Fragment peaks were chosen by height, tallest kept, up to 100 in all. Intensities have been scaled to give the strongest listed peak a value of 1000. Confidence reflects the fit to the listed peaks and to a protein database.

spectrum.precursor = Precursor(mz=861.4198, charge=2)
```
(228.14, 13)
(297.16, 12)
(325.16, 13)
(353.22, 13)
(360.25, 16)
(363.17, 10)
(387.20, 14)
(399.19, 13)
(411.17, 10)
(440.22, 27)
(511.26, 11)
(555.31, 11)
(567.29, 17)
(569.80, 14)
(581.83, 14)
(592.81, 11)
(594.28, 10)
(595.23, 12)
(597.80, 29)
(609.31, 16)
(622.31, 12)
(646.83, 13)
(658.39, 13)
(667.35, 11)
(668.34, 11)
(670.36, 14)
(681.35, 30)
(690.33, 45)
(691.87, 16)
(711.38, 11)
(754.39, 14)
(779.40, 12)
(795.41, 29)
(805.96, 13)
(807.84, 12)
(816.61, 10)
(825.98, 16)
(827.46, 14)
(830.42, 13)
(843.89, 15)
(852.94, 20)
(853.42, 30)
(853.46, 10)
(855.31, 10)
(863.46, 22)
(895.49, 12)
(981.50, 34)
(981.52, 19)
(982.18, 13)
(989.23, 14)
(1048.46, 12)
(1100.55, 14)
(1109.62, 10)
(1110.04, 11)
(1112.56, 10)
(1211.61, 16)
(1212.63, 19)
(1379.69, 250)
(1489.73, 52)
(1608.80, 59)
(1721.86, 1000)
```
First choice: (+42.01)-ATQPATESVQC(+57.02)FGRK
Certainty: 90%
PTMs: acetylation on the N-terminus and carbamidomethylation on C11
Formula: C72H116N22O25S
Error: +2.8 ppm
Matched intensity: 73%
Annotated peaks:
360.25,y(3)
667.35,y(5)
795.41,y(6)
981.50,y(8)
1211.61,y(10)
1379.69,y(12)
690.33,y(12)(2+)
1608.80,y(14)
440.22,b(4)
511.26,b(5)
597.80,y(10)-NH3(2+)
681.35,y(12)-H2O(2+)
1489.73,y(13)-H2O
325.16,b(3)-H2O
594.28,b(6)-H2O
1721.86,p
297.16,internal QPA

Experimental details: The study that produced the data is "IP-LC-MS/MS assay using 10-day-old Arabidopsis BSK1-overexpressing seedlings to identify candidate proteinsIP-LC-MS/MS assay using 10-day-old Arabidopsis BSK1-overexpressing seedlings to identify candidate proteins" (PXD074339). The sample was sourced from Arabidopsis thaliana. Proteins were digested with trypsin. Run on timsTOF Pro, fragmented with CID.